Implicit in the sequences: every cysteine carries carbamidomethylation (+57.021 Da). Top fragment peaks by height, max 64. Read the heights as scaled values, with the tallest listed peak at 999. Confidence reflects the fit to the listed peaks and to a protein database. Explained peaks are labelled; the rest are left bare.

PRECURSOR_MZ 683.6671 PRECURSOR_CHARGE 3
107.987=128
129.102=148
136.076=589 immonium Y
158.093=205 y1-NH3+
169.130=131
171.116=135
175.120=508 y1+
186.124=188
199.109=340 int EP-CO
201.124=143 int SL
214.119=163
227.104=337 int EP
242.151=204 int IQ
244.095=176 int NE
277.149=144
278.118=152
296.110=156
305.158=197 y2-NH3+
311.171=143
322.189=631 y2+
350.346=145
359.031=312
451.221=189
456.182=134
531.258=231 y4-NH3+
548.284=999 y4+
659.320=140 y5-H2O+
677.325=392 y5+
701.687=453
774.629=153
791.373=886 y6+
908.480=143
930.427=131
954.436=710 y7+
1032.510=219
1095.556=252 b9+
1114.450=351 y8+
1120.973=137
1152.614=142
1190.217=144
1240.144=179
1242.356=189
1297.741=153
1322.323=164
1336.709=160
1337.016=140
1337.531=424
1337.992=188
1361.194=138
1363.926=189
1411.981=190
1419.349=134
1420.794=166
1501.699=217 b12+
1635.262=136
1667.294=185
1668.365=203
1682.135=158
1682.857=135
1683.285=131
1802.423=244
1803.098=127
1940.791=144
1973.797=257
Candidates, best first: {"KYIQSLTTCYNEPEFR": 0.99}
Monoisotopic mass: 2047.9673 Da | Mass error: +5.9 ppm | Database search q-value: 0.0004 | Organism: Mytilus galloprovincialis | Neutral mass: 2047.979 Da

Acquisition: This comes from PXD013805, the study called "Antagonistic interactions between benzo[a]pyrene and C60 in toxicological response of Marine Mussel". Sampled organism(s): Mytilus galloprovincialis. Digestive gland homogenised in RIPA buffer; 100 µg protein digested by FASP with trypsin, STAGE-tip cleanup; nano RSLC separation, positive ESI on Orbitrap Velos Pro, data-dependent top-10 CID, label-free. Experimental condition: material: digestive gland. The enzyme used for digestion was trypsin. The mass spectrometer used for acquisition was LTQ Orbitrap Velos.